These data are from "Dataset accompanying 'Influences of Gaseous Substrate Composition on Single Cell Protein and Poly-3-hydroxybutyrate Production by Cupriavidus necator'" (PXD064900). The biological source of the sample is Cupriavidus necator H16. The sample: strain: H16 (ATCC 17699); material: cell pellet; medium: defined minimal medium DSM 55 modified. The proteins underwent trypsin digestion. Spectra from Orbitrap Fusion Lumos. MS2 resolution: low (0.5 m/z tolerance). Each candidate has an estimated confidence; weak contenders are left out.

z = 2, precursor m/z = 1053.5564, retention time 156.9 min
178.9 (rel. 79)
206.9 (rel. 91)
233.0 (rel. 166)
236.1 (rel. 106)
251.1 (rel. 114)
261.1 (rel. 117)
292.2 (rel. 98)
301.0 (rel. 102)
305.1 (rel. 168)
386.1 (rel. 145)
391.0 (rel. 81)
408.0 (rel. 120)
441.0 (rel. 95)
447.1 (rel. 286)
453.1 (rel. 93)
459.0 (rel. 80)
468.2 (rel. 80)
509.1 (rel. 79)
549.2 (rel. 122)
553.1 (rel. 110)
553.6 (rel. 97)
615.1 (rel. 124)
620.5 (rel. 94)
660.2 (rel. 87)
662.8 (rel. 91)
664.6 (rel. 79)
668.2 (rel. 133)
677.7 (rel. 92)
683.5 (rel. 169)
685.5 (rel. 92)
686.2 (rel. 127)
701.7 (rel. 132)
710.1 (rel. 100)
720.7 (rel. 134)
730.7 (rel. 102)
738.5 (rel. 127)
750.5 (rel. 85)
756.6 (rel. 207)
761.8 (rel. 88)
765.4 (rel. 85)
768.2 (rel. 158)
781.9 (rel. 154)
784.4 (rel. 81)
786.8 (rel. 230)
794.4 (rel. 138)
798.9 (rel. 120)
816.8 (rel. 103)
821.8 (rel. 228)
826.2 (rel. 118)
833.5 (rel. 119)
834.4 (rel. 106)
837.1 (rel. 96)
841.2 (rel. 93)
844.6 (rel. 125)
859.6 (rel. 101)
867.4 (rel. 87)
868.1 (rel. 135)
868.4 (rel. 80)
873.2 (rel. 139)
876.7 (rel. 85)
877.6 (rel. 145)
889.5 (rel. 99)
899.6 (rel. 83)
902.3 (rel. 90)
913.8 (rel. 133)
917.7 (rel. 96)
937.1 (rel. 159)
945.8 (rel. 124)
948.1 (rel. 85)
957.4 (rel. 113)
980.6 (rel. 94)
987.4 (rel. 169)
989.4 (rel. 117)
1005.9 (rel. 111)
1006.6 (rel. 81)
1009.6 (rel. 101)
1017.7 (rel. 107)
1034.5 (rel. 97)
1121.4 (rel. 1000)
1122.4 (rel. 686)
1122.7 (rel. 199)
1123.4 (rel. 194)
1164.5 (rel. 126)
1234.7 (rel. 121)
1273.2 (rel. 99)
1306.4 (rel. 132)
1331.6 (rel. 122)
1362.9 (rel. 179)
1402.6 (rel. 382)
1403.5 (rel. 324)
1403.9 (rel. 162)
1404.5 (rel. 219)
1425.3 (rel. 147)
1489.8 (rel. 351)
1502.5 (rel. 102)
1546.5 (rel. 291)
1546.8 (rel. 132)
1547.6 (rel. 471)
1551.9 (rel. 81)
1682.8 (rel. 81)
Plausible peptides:
1. M(ox)LADLGSPALPFGTVAGFIGR [0.99]
Mods: oxidation on M1
Calculated mass: 2105.0979 Da
Precursor error: +0.1 ppm
Share of listed intensity explained: 26%
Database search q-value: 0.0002
Protein: Phosphoglycolate phosphatase, plasmid (cbbZP, P40853)
Protein's organism: Cupriavidus necator
Order not fixed by the main ion series: M1-L2, A3-D4, P8-A9, P11-A16, G17-R21
Fragment annotation:
ion	m/z
a2+	233.0
b2+	261.1
b4+	447.1
y5+	549.2
b7-H2O+	686.2
y11+	1121.4
y11+ isotope	1122.4
y12+	1234.7
y14+	1402.6
y14+ isotope	1403.5
y15+	1489.8
y16+	1546.8